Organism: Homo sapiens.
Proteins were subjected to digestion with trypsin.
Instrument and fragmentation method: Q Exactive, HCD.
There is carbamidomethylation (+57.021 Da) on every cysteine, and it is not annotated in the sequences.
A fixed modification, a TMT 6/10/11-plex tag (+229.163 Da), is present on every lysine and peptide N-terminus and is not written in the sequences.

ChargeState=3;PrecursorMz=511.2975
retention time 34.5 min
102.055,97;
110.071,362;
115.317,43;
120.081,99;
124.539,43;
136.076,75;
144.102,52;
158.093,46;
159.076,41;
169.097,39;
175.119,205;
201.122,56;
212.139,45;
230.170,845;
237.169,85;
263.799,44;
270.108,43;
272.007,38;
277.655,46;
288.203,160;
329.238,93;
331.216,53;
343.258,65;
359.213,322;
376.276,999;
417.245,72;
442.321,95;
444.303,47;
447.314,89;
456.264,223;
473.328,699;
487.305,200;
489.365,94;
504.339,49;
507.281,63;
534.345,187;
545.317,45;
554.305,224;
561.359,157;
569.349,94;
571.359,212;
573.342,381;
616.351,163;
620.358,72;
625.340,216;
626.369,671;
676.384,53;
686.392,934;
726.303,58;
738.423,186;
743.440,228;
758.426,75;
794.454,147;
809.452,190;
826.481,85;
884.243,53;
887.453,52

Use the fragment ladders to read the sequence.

The neutral mass is 1530.871 Da for the 3+ precursor at m/z 511.2975.

y ladder, starting at 19.018 for water plus a proton, read from the C-terminus:
y1 175.119: +156.101 = R
y2 288.203: +113.084 = L/I
y3 417.245: +129.042 = E
y4 554.305: +137.060 = H
y5 625.340: +71.035 = A
y6 738.423: +113.083 = L/I
y7 809.452: +71.029 = A
From the final y ion to the whole peptide (MH+): 722.43 = a gap of unknown composition

Series: b; read from: N-terminus; start: a proton (1.007):
b1 359.213: +358.206 = E with the terminal +229.16
b2 456.264: +97.051 = P
b3 569.349: +113.085 = L/I
b4 626.369: +57.020 = G
b6 794.454: +168.085 = possibly A + P

b 626.369 plus y 809.452 differs from the neutral mass plus two protons by 97.06 = P

Sequence matched: EPLGPALAHELR (theoretical mass 1530.872 Da). The masses do not tell L from I, so that choice is not read from the ladders.

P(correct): 0.99
Labelled peaks:
- 102.055: immonium E
- 110.071: immonium H
- 158.093: y_1-NH3
- 175.119: y_1
- 230.170: whole tag
- 277.655: y_4 2+
- 288.203: y_2
- 331.216: a_1
- 359.213: b_1
- 417.245: y_3
- 456.264: b_2
- 554.305: y_4
- 569.349: b_3
- 625.340: y_5
- 626.369: b_4
- 738.423: y_6
- 794.454: b_6
- 809.452: y_7